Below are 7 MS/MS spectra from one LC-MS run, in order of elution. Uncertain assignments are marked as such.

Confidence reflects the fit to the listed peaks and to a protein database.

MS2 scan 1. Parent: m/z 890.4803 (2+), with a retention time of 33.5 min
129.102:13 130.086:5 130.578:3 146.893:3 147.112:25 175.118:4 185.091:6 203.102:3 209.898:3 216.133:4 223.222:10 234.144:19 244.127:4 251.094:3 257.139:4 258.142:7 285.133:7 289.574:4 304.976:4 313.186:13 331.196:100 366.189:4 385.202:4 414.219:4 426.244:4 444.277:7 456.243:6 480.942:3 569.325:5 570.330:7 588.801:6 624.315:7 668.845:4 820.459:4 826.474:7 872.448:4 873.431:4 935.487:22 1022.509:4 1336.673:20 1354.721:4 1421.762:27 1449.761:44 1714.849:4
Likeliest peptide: ATPRPTPVN(+0.98)SATAALPSK (0.90)
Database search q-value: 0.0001
Source protein: Treacle protein (Tcof1, O08784)
Species: Mus musculus
Residues the ladder does not order: A1-R4, P5-V8, A11-A14
Peak assignments: y1-H2O at 129.10 | y1-NH3 at 130.09 | y1 at 147.11 | int(PS) at 185.09 | y2-H2O at 216.13 | y2 at 234.14 | int(ATA) at 244.13 | y3-H2O at 313.19 | y3 at 331.20 | b4 at 426.24 | y4 at 444.28 | y6-NH3 at 569.33 | b12-H2O 2+ at 588.80 | b13-H2O 2+ at 624.32 | b14 2+ at 668.85 | b8 at 820.46 | b9 at 935.49 | b10 at 1022.51 | b14 at 1336.67 | y14 at 1354.72 | a15 at 1421.76 | b15 at 1449.76

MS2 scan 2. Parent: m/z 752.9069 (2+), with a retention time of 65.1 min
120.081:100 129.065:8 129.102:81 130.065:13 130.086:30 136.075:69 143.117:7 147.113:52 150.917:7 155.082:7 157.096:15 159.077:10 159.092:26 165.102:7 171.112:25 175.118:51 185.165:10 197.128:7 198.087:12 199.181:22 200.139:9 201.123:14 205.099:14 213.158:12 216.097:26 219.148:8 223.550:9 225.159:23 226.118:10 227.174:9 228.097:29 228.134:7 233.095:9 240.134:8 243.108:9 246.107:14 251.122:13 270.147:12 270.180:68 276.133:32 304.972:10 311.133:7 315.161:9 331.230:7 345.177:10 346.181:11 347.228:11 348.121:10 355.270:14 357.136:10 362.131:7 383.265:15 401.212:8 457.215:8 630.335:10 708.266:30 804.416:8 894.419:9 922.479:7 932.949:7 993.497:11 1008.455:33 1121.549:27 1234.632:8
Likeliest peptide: LGVLLNSAEMETVK selected as M+1 (0.99)
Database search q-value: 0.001
Source protein: Meiosis-specific protein MEI4 (Mei4, Q8BRM6)
Species: Mus musculus
Residues the ladder does not order: L1-G2, L5-N6, S7-E11, T12-V13
Peak assignments: y1-H2O at 129.10 | y1-NH3 at 130.09 | a2 at 143.12 | y1 at 147.11 | b2 at 171.11 | b3 at 270.18 | y3 at 347.23 | a4 at 355.27 | b4 at 383.27 | y8 at 894.42 | y10 at 1121.55 | y11 at 1234.63

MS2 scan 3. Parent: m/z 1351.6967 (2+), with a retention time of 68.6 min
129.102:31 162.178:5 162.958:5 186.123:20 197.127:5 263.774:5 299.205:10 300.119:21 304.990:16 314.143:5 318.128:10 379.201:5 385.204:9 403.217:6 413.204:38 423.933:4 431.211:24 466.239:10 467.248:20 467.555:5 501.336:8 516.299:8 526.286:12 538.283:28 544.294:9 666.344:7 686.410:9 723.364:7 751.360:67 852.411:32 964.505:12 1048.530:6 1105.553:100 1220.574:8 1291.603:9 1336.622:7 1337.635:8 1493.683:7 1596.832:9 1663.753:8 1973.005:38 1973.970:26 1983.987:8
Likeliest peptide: ETSLLGKPVLGLSDAN(+0.98)GPVTPSTSTMK selected as M+1 (0.90)
Source protein: E3 ubiquitin-protein ligase RAD18 (Rad18, Q9QXK2)
Species: Mus musculus
Residues the ladder does not order: E1-S3, G6-K7, P8-L10, G11-L12, S13-D14, P18-V19, P21-T23, T25-K27
Peak assignments: y1-H2O at 129.10 | int(GK) at 186.12 | int(PV) at 197.13 | int(LGK) at 299.21 | b3-H2O at 300.12 | b3 at 318.13 | y3 at 379.20 | int(VTPS) at 385.20 | a4 at 403.22 | b4-H2O at 413.20 | b4 at 431.21 | y4 at 466.24 | a5 at 516.30 | b5-H2O at 526.29 | b5 at 544.29 | y7 at 751.36 | y8 at 852.41 | y10 at 1048.53 | y11 at 1105.55 | y12 at 1220.57 | y13 at 1291.60 | y15 at 1493.68 | b16 at 1596.83 | y17 at 1663.75 | y20 at 1973.01

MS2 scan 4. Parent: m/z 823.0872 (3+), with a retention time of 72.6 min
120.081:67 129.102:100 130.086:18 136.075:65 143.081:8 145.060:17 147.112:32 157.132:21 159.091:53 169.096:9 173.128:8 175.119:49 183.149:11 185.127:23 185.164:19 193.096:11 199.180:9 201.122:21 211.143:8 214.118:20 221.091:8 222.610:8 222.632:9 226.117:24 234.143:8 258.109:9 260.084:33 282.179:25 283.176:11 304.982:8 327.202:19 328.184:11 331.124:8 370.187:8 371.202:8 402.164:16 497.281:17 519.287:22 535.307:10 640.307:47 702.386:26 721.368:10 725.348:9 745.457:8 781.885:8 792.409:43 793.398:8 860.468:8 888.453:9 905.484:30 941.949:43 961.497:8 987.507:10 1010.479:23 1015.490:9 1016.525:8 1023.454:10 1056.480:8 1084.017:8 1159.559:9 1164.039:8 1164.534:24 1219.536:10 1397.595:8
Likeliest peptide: KVSTEGHLYN(+0.98)GFNIIAADLSTSK selected as M+1 (0.75) or KVSTEGHLYNGFN(+0.98)IIAADLSTSK selected as M+1 (0.15)
Source protein: Transport and Golgi organization 2 homolog (Tango2, P54797)
Species: Mus musculus
Peak assignments, assuming the first: Imm-F at 120.08 | y1-H2O at 129.10 | y1-NH3 at 130.09 | Imm-Y at 136.08 | y1 at 147.11 | b2-NH3 at 211.14 | y2 at 234.14 | int(AAD) at 258.11 | b7 2+ at 370.19 | y5 at 535.31 | y7 at 721.37 | y8 at 792.41 | y9-NH3 at 888.45 | y9 at 905.48 | y18 2+ at 961.50

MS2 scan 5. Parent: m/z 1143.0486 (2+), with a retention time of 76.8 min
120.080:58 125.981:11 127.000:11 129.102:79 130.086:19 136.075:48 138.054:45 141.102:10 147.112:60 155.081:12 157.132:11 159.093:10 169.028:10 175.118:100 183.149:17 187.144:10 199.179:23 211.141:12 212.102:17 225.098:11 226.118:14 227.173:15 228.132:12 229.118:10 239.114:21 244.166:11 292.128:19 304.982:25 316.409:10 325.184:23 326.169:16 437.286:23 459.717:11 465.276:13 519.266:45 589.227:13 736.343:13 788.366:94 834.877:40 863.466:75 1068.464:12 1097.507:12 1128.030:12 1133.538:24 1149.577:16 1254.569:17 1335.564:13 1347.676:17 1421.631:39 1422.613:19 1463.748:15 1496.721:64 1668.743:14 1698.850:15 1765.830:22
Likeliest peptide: SGFARPGDLEFEDFSQVINR selected as M+1 (0.85) or other (0.15)
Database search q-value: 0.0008
Source protein: Cdc42-interacting protein 4 (Trip10, Q8CJ53)
Species: Mus musculus
Residues the ladder does not order: S1-F3, A4-R5, P6-D8, L9-D13, F14-N19
Peak assignments: Imm-F at 120.08 | y1 at 175.12 | b3 at 292.13 | b5 at 519.27 | b8 at 788.37 | y7 at 863.47 | parent-H2O 2+ at 1133.54 | b13 at 1421.63 | y12 at 1496.72 | y15 at 1765.83

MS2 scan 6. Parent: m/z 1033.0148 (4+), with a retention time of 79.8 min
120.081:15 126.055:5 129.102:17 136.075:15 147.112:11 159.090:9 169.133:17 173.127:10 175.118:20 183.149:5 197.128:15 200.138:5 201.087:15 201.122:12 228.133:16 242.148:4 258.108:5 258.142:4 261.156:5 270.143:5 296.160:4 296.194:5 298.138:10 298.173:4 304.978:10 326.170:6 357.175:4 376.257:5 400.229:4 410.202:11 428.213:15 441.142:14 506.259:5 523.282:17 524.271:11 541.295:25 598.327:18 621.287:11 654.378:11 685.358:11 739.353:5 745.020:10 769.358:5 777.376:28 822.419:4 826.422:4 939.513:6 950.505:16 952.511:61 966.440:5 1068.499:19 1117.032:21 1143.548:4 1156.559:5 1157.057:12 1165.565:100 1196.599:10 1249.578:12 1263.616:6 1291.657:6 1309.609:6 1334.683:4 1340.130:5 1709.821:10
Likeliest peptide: EALNIIGDISTSTVSTPVPPPVDDTWLQNTSGHSPTPQR selected as M+1 (0.90)
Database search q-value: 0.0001
Source protein: Dynamin-2 (Dnm2, P39054)
Species: Mus musculus
Residues the ladder does not order: E1-A2, L3-N4, G7-D8, S10-T16, P17-V18, P21-D24, T25-L27, Q28-G32, P35-T36, P37-Q38
Peak assignments: Imm-W at 159.09 | int(PV-CO) at 169.13 | int(IS-CO) at 173.13 | y1 at 175.12 | int(PV) at 197.13 | int(LN-CO) at 200.14 | b2 at 201.09 | int(IS) at 201.12 | int(LN) at 228.13 | int(LQ) at 242.15 | b3-H2O at 296.16 | int(TPV) at 298.17 | y3 at 400.23 | b4-H2O at 410.20 | b4 at 428.21 | int(PPPVD) at 506.26 | b5-H2O at 523.28 | b5-NH3 at 524.27 | b5 at 541.30 | y5 at 598.33 | int(PPPVDD) at 621.29 | b6 at 654.38 | y6 at 685.36 | y20 3+ at 745.02 | y21 3+ at 777.38 | y7 at 822.42 | b8 at 826.42 | b9 at 939.51 | y19 2+ at 1068.50 | y20 2+ at 1117.03 | y21-H2O 2+ at 1156.56 | y21-NH3 2+ at 1157.06 | y21 2+ at 1165.57 | y34 3+ at 1196.60 | y23 2+ at 1263.62 | y12 at 1309.61 | y15 at 1709.82

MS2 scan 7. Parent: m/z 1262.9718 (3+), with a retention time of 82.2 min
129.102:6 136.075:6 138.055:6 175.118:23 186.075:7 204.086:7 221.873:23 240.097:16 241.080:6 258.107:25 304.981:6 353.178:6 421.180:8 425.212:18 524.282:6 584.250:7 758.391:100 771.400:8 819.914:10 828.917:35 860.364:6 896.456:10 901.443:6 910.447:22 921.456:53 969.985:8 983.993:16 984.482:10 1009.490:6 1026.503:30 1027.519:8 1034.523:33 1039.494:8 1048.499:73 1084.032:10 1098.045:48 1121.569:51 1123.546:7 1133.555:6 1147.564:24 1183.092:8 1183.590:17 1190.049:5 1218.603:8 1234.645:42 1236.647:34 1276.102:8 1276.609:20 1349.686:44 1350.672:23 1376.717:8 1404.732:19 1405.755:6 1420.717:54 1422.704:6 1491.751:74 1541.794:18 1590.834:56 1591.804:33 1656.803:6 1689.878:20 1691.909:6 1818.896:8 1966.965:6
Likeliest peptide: EQLEEQLRPLPAHDYFEVVAADLSLYPHVYSR selected as M+2 (0.99)
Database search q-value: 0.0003
Residues the ladder does not order: E1-Q2, L3-R8, P9-L10, P11-A12, P27-H28, Y30-S31
Peak assignments: Imm-Y at 136.08 | y1 at 175.12 | b2-H2O at 240.10 | b2-NH3 at 241.08 | b2 at 258.11 | b3-H2O at 353.18 | int(PAHD) at 421.18 | y3 at 425.21 | y4 at 524.28 | y6 at 758.39 | b13 2+ at 771.40 | b14-H2O 2+ at 819.91 | b14 2+ at 828.92 | b15-H2O 2+ at 901.44 | b15 2+ at 910.45 | y7 at 921.46 | b16 2+ at 983.99 | b8-NH3 at 1009.49 | b8 at 1026.50 | y8 at 1034.52 | b17-H2O 2+ at 1039.49 | b17 2+ at 1048.50 | b18 2+ at 1098.05 | y9 at 1121.57 | b19 2+ at 1147.56 | b20 2+ at 1183.09 | b20 2+ 13C at 1183.59 | b21 2+ at 1218.60 | y10 at 1234.65 | b10 at 1236.65 | b22 2+ at 1276.10 | b22 2+ 13C at 1276.61 | y11 at 1349.69 | b12 at 1404.73 | y12 at 1420.72 | y13 at 1491.75 | b13 at 1541.79 | y14 at 1590.83 | b14 at 1656.80 | y15 at 1689.88 | y16 at 1818.90 | b16 at 1966.97

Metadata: The sample material stems from Mus musculus. Sample details: material: male germ cells; fraction: fraction 3. Enzyme: trypsin. Instrument: Q Exactive HF; fragmentation: HCD.